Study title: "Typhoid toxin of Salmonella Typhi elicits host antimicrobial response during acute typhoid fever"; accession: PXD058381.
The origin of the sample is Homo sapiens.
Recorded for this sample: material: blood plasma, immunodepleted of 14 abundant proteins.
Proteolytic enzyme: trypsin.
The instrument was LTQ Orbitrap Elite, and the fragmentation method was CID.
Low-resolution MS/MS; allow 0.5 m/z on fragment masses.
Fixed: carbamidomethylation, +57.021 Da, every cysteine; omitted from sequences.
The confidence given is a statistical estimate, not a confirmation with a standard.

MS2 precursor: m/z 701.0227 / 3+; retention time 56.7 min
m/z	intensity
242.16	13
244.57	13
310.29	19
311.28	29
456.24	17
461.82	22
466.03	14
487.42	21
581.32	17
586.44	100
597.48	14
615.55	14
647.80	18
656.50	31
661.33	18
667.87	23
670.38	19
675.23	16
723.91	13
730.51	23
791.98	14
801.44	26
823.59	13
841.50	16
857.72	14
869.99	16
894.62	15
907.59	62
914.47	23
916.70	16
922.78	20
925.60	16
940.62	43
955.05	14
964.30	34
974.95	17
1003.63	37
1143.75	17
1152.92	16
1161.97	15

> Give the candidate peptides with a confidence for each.
QQLLEQTVSASDADQQALR
Est. probability: 0.99

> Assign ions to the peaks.
- y4, 487.42
- y11++, 581.32
- y5-H2O, 597.48
- y5, 615.55
- y6, 730.51
- y7, 801.44
- b7-H2O, 823.59
- b7, 841.50
- y16-H2O++, 857.72
- b17++, 907.59
- y8, 916.70
- b8, 940.62
- b18-H2O++, 955.05
- b18++, 964.30
- y9, 1003.63

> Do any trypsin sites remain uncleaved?
No missed sites.

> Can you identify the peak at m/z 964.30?
Ion: b18++. m/z: 964.30. Corresponds to the first 18 residues (QQLLEQTVSASDADQQAL), charge 2+.